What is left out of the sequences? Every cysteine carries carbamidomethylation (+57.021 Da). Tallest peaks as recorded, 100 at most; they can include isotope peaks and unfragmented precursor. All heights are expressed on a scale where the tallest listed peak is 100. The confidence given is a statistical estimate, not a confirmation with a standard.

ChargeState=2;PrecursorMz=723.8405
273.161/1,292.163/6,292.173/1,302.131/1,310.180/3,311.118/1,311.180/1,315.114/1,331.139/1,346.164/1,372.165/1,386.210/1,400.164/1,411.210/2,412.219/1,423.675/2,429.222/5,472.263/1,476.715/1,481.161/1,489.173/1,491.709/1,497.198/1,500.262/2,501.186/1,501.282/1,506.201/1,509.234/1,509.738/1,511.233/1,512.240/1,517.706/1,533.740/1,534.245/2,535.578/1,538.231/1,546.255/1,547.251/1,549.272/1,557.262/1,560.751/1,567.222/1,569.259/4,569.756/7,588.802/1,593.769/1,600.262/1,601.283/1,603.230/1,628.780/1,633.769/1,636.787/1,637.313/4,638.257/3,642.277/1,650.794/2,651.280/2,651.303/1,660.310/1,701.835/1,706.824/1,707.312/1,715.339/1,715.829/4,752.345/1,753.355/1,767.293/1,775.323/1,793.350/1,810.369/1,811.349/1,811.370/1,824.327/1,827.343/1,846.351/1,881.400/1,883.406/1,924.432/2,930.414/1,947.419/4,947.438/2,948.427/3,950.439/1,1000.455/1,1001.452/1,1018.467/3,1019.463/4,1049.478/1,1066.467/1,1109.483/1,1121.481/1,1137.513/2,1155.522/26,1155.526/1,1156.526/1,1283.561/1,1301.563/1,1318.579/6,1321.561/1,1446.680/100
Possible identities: {"KYHAHDEANAYK": "99%"}
Theoretical neutral mass: 1445.6688 Da; Precursor mass error: -1.6 ppm; Backbone bonds with an ion: 11 of 11; Order not shown by the fragments: none
Peak labels: 292.163: b2, 310.180: y2, 311.180: y2+i, 346.164: int(HAH), 372.165: int(YHA), 411.210: b3-H2O, 429.222: b3, 476.715: b8^2, 500.262: b4, 509.738: y9^2, 533.740: b9^2, 549.272: y5-NH3, 560.751: b10-NH3^2, 569.259: b10^2, 569.756: y10-NH3^2, 637.313: b5, 642.277: b11-NH3^2, 650.794: b11^2, 651.280: y11-NH3^2, 715.339: precursor-NH3^2, 752.345: b6, 753.355: b6+i, 793.350: y7-NH3, 810.369: y7, 881.400: b7, 930.414: y8-NH3, 947.419: y8, 948.427: y8+i, 1000.455: y9-H2O, 1001.452: y9-NH3, 1018.467: y9, 1019.463: y9+i, 1066.467: b9, 1137.513: b10, 1155.522: y10, 1156.526: y10+i, 1283.561: b11-NH3, 1301.563: y11-NH3, 1318.579: y11, 1446.680: precursor

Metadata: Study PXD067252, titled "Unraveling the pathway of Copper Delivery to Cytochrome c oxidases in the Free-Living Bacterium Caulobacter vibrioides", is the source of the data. organism=Caulobacter vibrioides NA1000. Sample conditions: strain: NA1000; material: whole cells. Digest: trypsin. Data acquired on timsTOF Pro.